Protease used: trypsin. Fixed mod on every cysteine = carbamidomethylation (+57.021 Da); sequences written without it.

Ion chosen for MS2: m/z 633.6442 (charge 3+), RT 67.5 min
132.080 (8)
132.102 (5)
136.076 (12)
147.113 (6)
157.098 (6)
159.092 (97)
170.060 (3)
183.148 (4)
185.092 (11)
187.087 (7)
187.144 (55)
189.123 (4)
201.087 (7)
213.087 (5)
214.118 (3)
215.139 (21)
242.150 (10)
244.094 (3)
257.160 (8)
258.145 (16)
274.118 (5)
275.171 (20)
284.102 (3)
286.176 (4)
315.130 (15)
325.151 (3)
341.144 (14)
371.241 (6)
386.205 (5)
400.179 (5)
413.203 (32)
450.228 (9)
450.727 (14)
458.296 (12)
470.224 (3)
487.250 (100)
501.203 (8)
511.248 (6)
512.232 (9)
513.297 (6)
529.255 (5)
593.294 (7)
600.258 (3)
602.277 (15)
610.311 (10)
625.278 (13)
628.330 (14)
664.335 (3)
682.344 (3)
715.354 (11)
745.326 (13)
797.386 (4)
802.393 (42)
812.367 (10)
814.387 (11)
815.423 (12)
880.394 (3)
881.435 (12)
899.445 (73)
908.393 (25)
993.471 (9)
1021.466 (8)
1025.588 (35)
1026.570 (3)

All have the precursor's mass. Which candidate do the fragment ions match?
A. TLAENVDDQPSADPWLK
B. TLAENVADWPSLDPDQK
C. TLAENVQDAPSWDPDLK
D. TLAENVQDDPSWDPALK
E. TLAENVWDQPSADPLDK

The answer is B.

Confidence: near certain, 99%
Identified fragments:
mz,ion
147.113,y1
157.098,int. PS-28
159.092,W immonium
185.092,int. PS
187.087,y3-17(2+)
187.144,a2
201.087,int. AE
213.087,int. DP
214.118,int. NV
215.139,b2
244.094,int. EN
257.160,y2-18
258.145,y2-17
275.171,y2
286.176,b3
315.130,int. AEN
341.144,int. PDQ
400.179,int. NVAD
413.203,int. PSLD
450.228,y8(2+)
470.224,y4-17
487.250,y4
511.248,b5-18
512.232,b5-17
602.277,y5
625.278,int. PSLDPD
628.330,b6
682.344,b7-17
715.354,y6
802.393,y7
814.387,b8
881.435,y8-18
899.445,y8